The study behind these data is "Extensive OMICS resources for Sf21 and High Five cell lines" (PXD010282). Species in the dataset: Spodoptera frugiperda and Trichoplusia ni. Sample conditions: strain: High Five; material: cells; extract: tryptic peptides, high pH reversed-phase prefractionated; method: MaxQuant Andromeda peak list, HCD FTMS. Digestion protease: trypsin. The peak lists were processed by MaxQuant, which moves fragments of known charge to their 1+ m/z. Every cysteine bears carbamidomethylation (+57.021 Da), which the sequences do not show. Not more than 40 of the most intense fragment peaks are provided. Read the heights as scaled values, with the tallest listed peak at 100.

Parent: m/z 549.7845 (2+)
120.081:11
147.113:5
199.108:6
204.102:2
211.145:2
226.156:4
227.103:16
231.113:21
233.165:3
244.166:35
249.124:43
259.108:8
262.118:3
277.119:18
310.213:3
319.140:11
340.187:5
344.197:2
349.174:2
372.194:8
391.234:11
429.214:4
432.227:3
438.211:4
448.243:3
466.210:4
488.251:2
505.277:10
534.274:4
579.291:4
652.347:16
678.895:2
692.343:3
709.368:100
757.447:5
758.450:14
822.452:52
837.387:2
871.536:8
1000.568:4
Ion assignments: 120.081 (F immonium); 147.113 (y1); 226.156 (y2-H2O); 244.166 (y2); 249.124 (a2); 259.108 (b2-H2O); 262.118 (internal-FN); 277.119 (b2); 319.140 (internal-GFN); 372.194 (b3-H2O); 391.234 (y3); 429.214 (b4-H2O); 432.227 (internal-LGFN); 466.210 (internal-GFNF); 488.251 (y4-NH3); 505.277 (y4); 652.347 (y5); 692.343 (y6-NH3); 709.368 (y6); 822.452 (y7); 837.387 (b7-H2O)
Best hit: EFLGFNFPK, 0.99
PTMs: none | Calculated mass: 1097.5546 Da | Matched intensity: 76% | Bonds covered: 7 of 8 | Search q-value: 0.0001